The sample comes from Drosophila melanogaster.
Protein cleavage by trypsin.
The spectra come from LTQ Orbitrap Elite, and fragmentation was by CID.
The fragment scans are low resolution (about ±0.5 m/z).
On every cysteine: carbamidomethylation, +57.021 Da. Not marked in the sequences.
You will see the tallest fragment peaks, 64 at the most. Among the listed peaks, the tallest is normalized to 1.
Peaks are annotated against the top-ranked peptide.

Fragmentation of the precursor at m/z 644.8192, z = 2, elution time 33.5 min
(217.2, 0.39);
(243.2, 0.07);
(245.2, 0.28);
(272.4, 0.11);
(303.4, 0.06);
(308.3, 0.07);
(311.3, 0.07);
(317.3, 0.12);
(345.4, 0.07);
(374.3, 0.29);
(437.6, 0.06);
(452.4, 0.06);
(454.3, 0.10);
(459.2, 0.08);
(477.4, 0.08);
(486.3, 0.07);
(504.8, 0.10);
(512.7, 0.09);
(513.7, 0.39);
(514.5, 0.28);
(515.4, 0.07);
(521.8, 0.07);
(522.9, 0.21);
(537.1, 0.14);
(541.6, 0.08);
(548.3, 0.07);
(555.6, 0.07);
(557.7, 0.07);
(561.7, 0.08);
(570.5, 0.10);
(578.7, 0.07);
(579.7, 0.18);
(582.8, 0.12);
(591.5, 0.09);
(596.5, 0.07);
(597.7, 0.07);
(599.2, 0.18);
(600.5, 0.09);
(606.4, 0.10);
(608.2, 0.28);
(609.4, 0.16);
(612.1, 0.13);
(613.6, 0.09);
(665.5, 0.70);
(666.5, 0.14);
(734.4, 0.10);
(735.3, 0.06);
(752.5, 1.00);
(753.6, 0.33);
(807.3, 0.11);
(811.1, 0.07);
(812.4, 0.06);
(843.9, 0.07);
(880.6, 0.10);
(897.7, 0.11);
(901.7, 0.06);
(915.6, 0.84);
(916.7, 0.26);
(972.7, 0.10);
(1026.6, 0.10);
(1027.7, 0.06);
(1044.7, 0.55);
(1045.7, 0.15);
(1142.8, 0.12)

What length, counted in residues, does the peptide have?
It contains 12 residues.

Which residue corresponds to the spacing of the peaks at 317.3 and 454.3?
The spacing of 137.0 matches histidine (H), whose residue mass is 137.1.

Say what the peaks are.
a2 at 217.2, y2-NH3 at 243.2, b2 at 245.2, y3 at 317.3, b3 at 374.3, y4 at 454.3, y10(2+) at 522.9, y11-H2O(2+) at 570.5, y6-NH3 at 591.5, a5 at 596.5, b5-H2O at 606.4, y7 at 665.5, y7 iso1 at 666.5, y8 at 752.5, y8 iso1 at 753.6, y9-H2O at 897.7, y9 at 915.6, y9 iso1 at 916.7, b9 at 972.7, y10 at 1044.7, y10 iso1 at 1045.7, b11 at 1142.8

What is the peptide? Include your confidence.
MLEYSGPGHGIK
Assignment confidence: 0.99
Could also be: nothing close

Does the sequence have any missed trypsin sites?
No.

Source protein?
Period circadian protein (per, P07663), residues 811 to 822; it is shared, with other genes numbering 1.

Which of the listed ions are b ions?
b2, b3, b9 and b11.